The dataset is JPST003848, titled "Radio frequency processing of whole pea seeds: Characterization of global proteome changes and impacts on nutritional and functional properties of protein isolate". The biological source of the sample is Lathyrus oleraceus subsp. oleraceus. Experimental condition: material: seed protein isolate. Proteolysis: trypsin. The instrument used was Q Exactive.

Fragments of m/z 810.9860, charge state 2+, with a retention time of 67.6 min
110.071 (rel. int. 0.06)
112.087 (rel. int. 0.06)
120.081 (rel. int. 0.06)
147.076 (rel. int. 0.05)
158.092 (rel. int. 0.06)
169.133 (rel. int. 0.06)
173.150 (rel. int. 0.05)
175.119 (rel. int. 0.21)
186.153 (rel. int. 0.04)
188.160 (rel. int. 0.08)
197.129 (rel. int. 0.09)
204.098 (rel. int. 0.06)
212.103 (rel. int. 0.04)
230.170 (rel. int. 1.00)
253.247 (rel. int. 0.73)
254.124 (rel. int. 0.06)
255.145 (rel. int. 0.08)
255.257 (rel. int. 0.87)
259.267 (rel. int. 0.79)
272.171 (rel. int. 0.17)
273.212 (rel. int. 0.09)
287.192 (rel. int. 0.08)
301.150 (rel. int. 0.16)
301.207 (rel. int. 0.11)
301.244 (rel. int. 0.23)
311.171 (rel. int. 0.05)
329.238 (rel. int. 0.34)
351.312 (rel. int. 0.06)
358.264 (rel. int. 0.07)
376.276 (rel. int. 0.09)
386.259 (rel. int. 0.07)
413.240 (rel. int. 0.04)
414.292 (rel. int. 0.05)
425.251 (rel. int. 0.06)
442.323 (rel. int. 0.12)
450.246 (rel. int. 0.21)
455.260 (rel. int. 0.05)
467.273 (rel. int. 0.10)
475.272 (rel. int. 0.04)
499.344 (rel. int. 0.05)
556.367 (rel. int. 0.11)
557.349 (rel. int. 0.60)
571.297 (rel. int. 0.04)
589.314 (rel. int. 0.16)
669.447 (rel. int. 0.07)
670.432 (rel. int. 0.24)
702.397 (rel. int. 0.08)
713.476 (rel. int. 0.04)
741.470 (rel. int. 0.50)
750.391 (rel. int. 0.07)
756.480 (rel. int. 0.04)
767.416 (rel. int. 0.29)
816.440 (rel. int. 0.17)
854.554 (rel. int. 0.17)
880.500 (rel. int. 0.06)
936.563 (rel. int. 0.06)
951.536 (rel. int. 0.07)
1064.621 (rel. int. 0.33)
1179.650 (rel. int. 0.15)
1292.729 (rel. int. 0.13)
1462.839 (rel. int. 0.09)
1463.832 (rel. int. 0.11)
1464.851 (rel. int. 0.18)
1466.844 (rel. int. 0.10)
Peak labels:
| m/z | ion |
|---|---|
| 147.08 | y1 +Q |
| 204.10 | y2 +G |
| 301.15 | y3 +P |
| 571.30 | y5 +NR |
| 767.42 | y7 +PV |
| 880.50 | y8 +I |
| 951.54 | y9 +A |
| 1064.62 | y10 +L |
| 1179.65 | y11 +D |
| 1292.73 | y12 +L |
| 329.24 | b1 +(+229.16)-V |
| 442.32 | b2 +L |
| 557.35 | b3 +D |
| 670.43 | b4 +L |
| 741.47 | b5 +A |
| 854.55 | b6 +I |
| 750.39 | y7-NH3 |
| 301.24 | a1 |
| 713.48 | a5 |
| 311.17 | int PVN |
| 413.24 | int LDLA |
| 467.27 | int PVNR |
| 112.09 | Imm-R-NH3 |
| 230.17 | whole tag |
Leading candidate: (+229.16)-VLDLAIPVNRPGQ [99%]
Chemical formula: C70[13C]4H126N19[15N]O20; Calculated monoisotopic mass: 1619.9562 Da; Bond coverage: 10 of 12; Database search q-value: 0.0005; Measured neutral mass: 1619.957 Da